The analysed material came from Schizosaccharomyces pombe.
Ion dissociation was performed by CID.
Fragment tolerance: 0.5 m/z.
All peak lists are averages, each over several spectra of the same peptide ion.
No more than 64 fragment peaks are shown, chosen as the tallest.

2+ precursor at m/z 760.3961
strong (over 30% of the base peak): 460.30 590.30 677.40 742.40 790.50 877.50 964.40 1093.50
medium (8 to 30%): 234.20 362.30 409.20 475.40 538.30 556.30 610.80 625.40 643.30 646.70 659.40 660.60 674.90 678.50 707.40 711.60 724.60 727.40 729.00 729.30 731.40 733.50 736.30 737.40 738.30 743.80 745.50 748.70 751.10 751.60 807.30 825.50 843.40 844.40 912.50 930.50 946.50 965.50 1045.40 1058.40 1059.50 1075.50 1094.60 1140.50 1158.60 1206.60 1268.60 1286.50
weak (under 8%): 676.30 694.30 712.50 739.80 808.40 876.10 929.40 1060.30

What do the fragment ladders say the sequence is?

The precursor ion at m/z 760.3961 carries charge 2+, so its neutral mass is 1518.778 Da.

y series read C-terminus first; origin at water plus a proton (19.018):
y2 234.20: +215.18 = a gap that could be K/Q + S, or N + T
y3 362.30: +128.10 = K/Q
y4 475.40: +113.10 = L/I
y5 590.30: +114.90 = D
y6 677.40: +87.10 = S
y7 790.50: +113.10 = L/I
y8 877.50: +87.00 = S
y9 964.40: +86.90 = S
y10 1093.50: +129.10 = E
y11 1206.60: +113.10 = L/I
From: last y ion; to: whole peptide (MH+); difference: 313.18 = a stretch of undetermined residues

Reading from the N-terminal end, the b series starts at a proton (1.007):
b? 556.30: +555.29 = a stretch of undetermined residues
b? 643.30: +87.00 = S
b? 843.40: +200.10 = a gap that could be A + E, or C + P, or L/I + S, or T + V
b? 930.50: +87.10 = S
b? 1045.40: +114.90 = D
b? 1158.60: +113.20 = L/I
b? 1286.50: +127.90 = K/Q
What is left from the last b ion to MH+ less water: 215.27 = a gap that could be K/Q + S, or N + T

Together the steps give {313.18}LESSLSDL(K/Q){215.18}, with each open stretch written as its mass. Each L may be isoleucine.

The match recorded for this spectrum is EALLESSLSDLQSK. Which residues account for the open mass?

The gap of 313.18 is EAL, calculated 313.164.
The gap of 215.18 is SK, calculated 215.127.
Peptide mass: 1518.778 Da (calculated).

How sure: secure
Fragment matches:
234.20: y(2)+
362.30: y(3)+
409.20: b(4)-H2O+
475.40: y(4)+
538.30: b(5)-H2O+
556.30: b(5)+
590.30: y(5)+
625.40: b(6)-H2O+
643.30: b(6)+
660.60: y(12)++
677.40: y(6)+
678.50: y(6)+ isotope
751.60: p-H2O++
790.50: y(7)+
825.50: b(8)-H2O+
843.40: b(8)+
844.40: b(8)+ isotope
877.50: y(8)+
912.50: b(9)-H2O+
930.50: b(9)+
946.50: y(9)-H2O+
964.40: y(9)+
965.50: y(9)+ isotope
1045.40: b(10)+
1075.50: y(10)-H2O+
1093.50: y(10)+
1094.60: y(10)+ isotope
1140.50: b(11)-H2O+
1158.60: b(11)+
1206.60: y(11)+
1268.60: b(12)-H2O+
1286.50: b(12)+